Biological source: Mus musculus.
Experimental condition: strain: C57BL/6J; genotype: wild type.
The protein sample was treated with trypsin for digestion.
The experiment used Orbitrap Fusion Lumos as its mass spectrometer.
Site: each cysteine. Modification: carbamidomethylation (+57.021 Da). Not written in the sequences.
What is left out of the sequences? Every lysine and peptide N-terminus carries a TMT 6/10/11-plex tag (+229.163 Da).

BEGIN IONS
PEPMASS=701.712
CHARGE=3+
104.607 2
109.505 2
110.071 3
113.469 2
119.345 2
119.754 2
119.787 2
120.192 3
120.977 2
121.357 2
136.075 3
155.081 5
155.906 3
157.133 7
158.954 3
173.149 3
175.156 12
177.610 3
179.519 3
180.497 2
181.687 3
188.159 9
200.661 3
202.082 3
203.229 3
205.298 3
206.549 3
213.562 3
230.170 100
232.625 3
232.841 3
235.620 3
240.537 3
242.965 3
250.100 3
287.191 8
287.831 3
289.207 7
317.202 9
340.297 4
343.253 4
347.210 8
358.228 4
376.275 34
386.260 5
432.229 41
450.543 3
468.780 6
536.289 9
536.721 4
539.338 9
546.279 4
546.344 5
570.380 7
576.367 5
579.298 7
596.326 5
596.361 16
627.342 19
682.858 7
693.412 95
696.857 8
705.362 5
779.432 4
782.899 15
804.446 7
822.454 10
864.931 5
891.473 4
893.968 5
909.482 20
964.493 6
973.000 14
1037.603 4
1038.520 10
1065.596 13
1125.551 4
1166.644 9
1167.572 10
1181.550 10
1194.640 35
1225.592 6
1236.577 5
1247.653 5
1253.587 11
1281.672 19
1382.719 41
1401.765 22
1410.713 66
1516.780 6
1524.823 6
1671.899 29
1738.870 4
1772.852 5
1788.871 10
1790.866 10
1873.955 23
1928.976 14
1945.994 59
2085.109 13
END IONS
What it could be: {"SDFKEESEPGYK": 0.99}
Formula: C86[13C]12H150N17[15N]3O30; Explained intensity: 60%; Backbone bonds with an ion: 11 of 11; Taxon: Mus musculus; Neutral mass: 2102.114 Da
Fragment assignments: cleaved tag at 230.17, y4+ at 693.41, b8+ at 1410.71, b2+ at 432.23, a8+ at 1382.72, b6+ at 1194.64, y1+ at 376.28, y10+ at 1671.90, y6+ at 909.48, b7+ at 1281.67, y3+ at 596.36, b10++ at 782.90, b5+ at 1065.60, y8+ at 1167.57, y7+ at 1038.52, y5+ at 822.45, y2+ at 539.34, b1+ at 317.20, a6+ at 1166.64, y4++ at 347.21, b8-H2O++ at 696.86, y5-H2O+ at 804.45, a1+ at 289.21, b3+ at 579.30, b4++ at 468.78, y9+ at 1524.82, y11++ at 893.97, int(PG) at 155.08, a5+ at 1037.60, y6-H2O+ at 891.47, imm Y at 136.08